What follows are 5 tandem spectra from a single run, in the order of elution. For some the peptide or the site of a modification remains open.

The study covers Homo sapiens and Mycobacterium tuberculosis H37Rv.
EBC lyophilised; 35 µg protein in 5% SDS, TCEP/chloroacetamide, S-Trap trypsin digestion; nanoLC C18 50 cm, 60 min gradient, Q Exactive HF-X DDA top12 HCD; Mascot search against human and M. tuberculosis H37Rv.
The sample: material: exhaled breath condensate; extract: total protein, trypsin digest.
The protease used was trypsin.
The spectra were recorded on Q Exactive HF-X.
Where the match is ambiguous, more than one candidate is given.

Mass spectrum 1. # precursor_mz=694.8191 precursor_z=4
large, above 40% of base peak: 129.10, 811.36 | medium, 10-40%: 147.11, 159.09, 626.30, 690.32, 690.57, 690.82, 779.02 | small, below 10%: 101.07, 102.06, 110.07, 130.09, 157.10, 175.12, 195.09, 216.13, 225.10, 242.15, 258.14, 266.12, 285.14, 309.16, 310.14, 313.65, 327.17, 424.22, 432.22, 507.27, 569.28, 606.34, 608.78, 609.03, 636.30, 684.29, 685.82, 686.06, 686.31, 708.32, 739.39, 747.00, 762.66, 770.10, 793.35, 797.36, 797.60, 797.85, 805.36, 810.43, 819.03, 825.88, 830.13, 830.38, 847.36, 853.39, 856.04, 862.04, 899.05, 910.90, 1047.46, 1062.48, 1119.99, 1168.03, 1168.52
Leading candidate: ESKPPDSSKDECM(+15.99)VKWCAIGHQER
Conf.: 65%
Could also be: ESKPPDSSKDECMVKW(+15.99)CAIGHQER (25%)
Positional isomers that this scan does not fully resolve.
Explained peaks (top candidate): [(175.12, "y1"), (432.22, "y3"), (569.28, "y4"), (285.14, "y4^2"), (626.30, "y5"), (313.65, "y5^2"), (739.39, "y6"), (810.43, "y7"), (853.39, "y14^2"), (910.90, "y15^2"), (708.32, "y18^3"), (1168.03, "y20^2"), (779.02, "y20^3"), (811.36, "y21^3"), (608.78, "y21^4"), (327.17, "b3-H2O"), (424.22, "b4-H2O"), (636.30, "b6-H2O"), (830.38, "b15-H2O^2"), (102.06, "a1"), (690.32, "precursor-H2O^4"), (690.57, "precursor-NH3^4"), (195.09, "int GH"), (216.13, "int SK"), (242.15, "int AIG"), (266.12, "int HQ"), (310.14, "int PPD"), (101.07, "imm. Q"), (110.07, "imm. H"), (159.09, "imm. W"), (609.03, "y21^4+i"), (690.82, "precursor-NH3^4+i"), (1168.52, "y20^2+i")]

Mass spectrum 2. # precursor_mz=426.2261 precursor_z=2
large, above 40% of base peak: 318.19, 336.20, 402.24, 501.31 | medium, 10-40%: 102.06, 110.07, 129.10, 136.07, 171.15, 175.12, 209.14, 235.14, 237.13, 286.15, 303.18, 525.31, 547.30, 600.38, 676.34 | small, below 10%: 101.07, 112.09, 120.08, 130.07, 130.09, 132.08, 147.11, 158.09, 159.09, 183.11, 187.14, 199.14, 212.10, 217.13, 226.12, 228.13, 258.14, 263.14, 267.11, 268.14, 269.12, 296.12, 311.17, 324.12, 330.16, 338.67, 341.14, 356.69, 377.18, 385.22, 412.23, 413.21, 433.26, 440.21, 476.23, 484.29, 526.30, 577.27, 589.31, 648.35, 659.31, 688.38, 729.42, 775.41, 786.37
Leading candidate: VYLGPM(+15.99)R
Conf.: 30%
Could also be: n/a
Explained peaks: [(175.12, "y1"), (476.23, "y4"), (589.31, "y5"), (263.14, "b2"), (158.09, "y1-NH3"), (412.23, "y4-CH4SO"), (525.31, "y5-CH4SO"), (688.38, "y6-CH4SO"), (659.31, "b6-H2O"), (235.14, "a2"), (112.09, "imm. R-NH3"), (136.07, "imm. Y")]

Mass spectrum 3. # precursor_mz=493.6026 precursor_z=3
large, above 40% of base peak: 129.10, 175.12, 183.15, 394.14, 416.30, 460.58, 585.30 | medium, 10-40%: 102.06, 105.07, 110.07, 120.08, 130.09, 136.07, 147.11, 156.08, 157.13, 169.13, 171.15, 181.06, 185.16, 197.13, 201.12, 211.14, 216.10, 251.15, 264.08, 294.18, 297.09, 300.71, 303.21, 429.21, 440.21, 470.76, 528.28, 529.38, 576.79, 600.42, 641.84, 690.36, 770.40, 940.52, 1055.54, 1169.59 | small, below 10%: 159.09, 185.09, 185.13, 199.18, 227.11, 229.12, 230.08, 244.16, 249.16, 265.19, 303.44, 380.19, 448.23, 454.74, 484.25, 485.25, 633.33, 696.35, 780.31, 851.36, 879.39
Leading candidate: VPINDGN(-17.03)GEAILKR
Conf.: 70%
Could also be: n/a
Explained peaks: [(175.12, "y1"), (303.21, "y2"), (416.30, "y3"), (529.38, "y4"), (265.19, "y4^2"), (600.42, "y5"), (300.71, "y5^2"), (940.52, "y9"), (470.76, "y9^2"), (1055.54, "y10"), (528.28, "y10^2"), (1169.59, "y11"), (585.30, "y11^2"), (641.84, "y12^2"), (690.36, "y13^2"), (460.58, "y13^3"), (197.13, "b2"), (879.39, "b9"), (576.79, "y11-NH3^2"), (633.33, "y12-NH3^2"), (169.13, "a2"), (440.21, "int PIND"), (102.06, "imm. E")]

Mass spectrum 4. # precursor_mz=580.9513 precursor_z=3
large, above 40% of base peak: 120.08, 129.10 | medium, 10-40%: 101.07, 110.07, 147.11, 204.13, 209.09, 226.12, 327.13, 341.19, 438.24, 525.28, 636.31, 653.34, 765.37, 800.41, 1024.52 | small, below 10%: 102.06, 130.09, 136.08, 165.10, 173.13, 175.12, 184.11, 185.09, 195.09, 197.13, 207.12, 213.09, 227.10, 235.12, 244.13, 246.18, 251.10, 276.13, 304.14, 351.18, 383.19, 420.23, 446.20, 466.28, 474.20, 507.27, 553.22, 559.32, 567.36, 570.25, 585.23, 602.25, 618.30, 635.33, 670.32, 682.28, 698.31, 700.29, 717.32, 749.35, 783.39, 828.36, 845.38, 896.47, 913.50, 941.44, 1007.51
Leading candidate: DKPDNFQ(-17.03)LFQSPHGK
Conf.: 65%
Could also be: n/a
Explained peaks: [(147.11, "y1"), (204.13, "y2"), (341.19, "y3"), (438.24, "y4"), (525.28, "y5"), (653.34, "y6"), (800.41, "y7"), (913.50, "y8"), (1024.52, "y9"), (749.35, "y13^2"), (244.13, "b2"), (570.25, "b5"), (717.32, "b6"), (828.36, "b7"), (941.44, "b8"), (129.10, "y1-H2O"), (130.09, "y1-NH3"), (420.23, "y4-H2O"), (507.27, "y5-H2O"), (635.33, "y6-H2O"), (636.31, "y6-NH3"), (783.39, "y7-NH3"), (896.47, "y8-NH3"), (226.12, "b2-H2O"), (227.10, "b2-NH3"), (553.22, "b5-NH3"), (700.29, "b6-NH3"), (185.09, "int SP"), (195.09, "int HG"), (207.12, "int PH-CO"), (213.09, "int PD"), (235.12, "int PH"), (276.13, "int FQ"), (327.13, "int PDN"), (474.20, "int PDNF"), (585.23, "int PDNFQ(-17.03)"), (698.31, "int PDNFQ(-17.03)L"), (101.07, "imm. Q"), (110.07, "imm. H"), (120.08, "imm. F")]

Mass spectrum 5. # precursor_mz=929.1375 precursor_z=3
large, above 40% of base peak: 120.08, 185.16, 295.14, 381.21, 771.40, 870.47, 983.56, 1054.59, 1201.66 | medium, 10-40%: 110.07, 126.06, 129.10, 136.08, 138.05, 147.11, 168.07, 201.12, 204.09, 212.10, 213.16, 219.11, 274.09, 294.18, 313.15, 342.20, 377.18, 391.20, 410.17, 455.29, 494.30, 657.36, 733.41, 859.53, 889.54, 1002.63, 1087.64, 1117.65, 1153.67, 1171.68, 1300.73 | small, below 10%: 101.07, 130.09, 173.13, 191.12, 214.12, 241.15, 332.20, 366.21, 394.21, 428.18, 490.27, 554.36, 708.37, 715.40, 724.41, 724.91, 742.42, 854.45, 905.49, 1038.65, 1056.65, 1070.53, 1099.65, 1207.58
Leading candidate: LVDTFLEDVK(+27.99)NLYHSEAFSINFR
Conf.: 10%
Could also be: (+27.99)-LVDTFLEDVKNLYHSEAFSINFR (10%); LVDT(+27.99)FLEDVKNLYHSEAFSINFR (10%)
Positional isomers that this scan does not fully resolve.
Explained peaks (top candidate): [(854.45, "y7"), (1070.53, "y9"), (1207.58, "y10"), (213.16, "b2"), (708.37, "b12^2"), (185.16, "a2"), (110.07, "imm. H"), (120.08, "imm. F"), (136.08, "imm. Y")]